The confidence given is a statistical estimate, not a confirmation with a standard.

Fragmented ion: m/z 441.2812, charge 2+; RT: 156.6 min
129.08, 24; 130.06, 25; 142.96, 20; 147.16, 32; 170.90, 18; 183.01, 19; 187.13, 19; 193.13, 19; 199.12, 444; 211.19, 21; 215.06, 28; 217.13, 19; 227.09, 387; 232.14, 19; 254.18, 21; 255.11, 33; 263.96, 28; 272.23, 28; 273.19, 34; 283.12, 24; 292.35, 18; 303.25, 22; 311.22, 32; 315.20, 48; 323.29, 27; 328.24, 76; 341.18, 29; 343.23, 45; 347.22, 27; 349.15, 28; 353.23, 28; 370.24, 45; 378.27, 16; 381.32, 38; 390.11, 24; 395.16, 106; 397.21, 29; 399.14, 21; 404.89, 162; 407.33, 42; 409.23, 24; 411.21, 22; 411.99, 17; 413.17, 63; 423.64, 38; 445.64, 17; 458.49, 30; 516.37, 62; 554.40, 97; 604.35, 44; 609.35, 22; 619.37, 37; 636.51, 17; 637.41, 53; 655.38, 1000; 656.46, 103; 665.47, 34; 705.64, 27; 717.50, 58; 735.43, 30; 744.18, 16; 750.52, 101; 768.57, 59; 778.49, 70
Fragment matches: 655.38 y5+, 199.12 a2+, 227.09 b2+, 656.46 y5+ isotope, 750.52 y6-H2O+, 554.40 y4+, 328.24 b3+, 768.57 y6+, 717.50 b6-H2O+, 637.41 y5-H2O+, 604.35 b5-H2O+, 407.33 y3+, 147.16 y1+, 735.43 b6+
Match: LLTFFLK [99%]
Theoretical neutral mass: 880.5422 Da
Precursor neutral mass: 880.548 Da
Order taken from the database: F5-L6

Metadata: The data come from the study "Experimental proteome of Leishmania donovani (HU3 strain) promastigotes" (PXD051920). Sample from Leishmania donovani. Sample details: strain: HU3; material: promastigote cells; time: mid-logarithmic growth phase; medium: RPMI with 10% fetal bovine serum and hemin. The sample was digested using trypsin. Source instrument: LTQ Orbitrap Velos. Fragment m/z values are accurate only to about 0.5.